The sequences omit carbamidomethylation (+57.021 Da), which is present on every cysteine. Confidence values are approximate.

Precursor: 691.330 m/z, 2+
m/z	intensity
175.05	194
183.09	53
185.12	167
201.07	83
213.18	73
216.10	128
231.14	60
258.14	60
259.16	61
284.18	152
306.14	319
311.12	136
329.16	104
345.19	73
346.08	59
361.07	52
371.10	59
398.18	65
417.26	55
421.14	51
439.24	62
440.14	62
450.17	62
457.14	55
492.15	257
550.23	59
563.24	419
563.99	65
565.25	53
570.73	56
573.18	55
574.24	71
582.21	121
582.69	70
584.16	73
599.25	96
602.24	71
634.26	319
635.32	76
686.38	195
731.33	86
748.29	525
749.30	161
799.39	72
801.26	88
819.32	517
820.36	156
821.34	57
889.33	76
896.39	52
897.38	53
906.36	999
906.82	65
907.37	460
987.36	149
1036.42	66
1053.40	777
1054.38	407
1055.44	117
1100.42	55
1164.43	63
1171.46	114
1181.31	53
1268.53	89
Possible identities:
1. LSQFSANAAGEMR (secure, 99%)
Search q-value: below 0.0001
Protein match: Carboxyl-terminal-processing protease (Tery_4518, Q10W72)
Protein positions: 228-240
Protein's organism: Trichodesmium erythraeum
Observed mass: 1380.645 Da
Residues the ladder does not order: G10-E11
Peak annotations: {"y1": 175.05, "b2-H2O": 183.09, "b2": 201.07, "y2": 306.14, "b3-H2O": 311.12, "b3": 329.16, "y4": 492.15, "y5 or b5": 563.24, "y11-H2O++": 582.21, "y6": 634.26, "y6 13C": 635.32, "b7-NH3": 731.33, "y7": 748.29, "y7 13C": 749.30, "b8-H2O or y8-H2O": 801.26, "y8": 819.32, "y8 13C": 820.36, "y9-NH3": 889.33, "y9": 906.36, "y10-NH3": 1036.42, "y10": 1053.40, "y10 13C": 1054.38, "y11-NH3": 1164.43, "y12": 1268.53}

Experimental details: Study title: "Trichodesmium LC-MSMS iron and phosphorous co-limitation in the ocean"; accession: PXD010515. The sample was prepared from Trichodesmium erythraeum IMS101. Recorded for this sample: strain: IMS101. The proteins were cleaved with trypsin. What were the spectra measured on? Orbitrap Fusion. Fragment masses are of low resolution, good to about 0.5 m/z.